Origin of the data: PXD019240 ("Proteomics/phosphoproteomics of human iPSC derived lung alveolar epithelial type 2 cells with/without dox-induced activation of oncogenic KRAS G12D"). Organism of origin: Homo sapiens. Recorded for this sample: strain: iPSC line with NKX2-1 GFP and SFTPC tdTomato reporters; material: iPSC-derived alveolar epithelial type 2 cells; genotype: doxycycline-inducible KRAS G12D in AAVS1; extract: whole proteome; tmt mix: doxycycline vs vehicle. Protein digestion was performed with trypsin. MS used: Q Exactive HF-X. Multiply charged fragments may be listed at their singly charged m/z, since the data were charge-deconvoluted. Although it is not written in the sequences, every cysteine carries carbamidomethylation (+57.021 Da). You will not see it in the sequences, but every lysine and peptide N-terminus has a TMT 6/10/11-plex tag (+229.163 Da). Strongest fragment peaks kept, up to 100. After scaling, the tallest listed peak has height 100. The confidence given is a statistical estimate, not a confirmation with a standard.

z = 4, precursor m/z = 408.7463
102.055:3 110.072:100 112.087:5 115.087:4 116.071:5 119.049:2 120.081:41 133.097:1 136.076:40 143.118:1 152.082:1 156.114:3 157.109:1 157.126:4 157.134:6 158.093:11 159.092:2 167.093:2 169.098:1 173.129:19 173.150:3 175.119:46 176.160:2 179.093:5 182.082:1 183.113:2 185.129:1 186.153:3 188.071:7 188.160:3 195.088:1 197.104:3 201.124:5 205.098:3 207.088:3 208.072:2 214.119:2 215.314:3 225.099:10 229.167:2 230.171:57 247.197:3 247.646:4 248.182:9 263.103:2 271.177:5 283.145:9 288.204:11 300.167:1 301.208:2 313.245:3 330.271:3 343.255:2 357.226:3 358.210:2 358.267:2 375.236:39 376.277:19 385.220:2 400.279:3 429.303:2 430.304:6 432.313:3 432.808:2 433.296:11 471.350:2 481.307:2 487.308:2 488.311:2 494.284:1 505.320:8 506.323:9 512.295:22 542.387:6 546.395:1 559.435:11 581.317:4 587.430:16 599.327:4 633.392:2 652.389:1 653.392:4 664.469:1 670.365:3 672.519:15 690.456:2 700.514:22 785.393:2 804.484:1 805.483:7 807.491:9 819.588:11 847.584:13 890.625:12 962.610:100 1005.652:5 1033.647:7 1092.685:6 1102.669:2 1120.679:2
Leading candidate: KLFDASHSLR - firm, 99%
Molecular formula: C68[13C]8H124N18[15N]2O19
Calculated mass: 1630.9561 Da
Explained intensity: 70%
Cleavages seen: 9 of 9
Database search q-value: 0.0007
From protein: Bromodomain adjacent to zinc finger domain protein 2B (BAZ2B, Q9UIF8)
Location: 1364-1373
Species: Homo sapiens
Neutral mass: 1630.956 Da
Matched peaks:
- y1, 175.119
- y2, 288.204
- y3, 375.236
- y4, 512.295
- y5, 599.327
- y5++, 300.167
- y6, 670.365
- y7, 785.393
- y7++++, 197.104
- b1, 587.430
- b2, 700.514
- b3, 847.584
- b4, 962.610
- b5, 1033.647
- b6, 1120.679
- y1-H2O, 157.109
- y1-NH3, 158.093
- y2-NH3, 271.177
- y3-H2O, 357.226
- y3-NH3, 358.210
- y4-H2O, 494.284
- y4-H2O++, 247.646
- y5-H2O, 581.317
- b6-H2O, 1102.669
- a1, 559.435
- a2, 672.519
- a3, 819.588
- a5, 1005.652
- a6, 1092.685
- internal SL-CO, 173.129
- internal SL-H2O, 183.113
- internal SL, 201.124
- internal SH-H2O, 207.088
- internal SH, 225.099
- internal FD, 263.103
- imm. H, 110.072
- imm. R-NH3, 112.087
- imm. F, 120.081
- cleaved tag, 230.171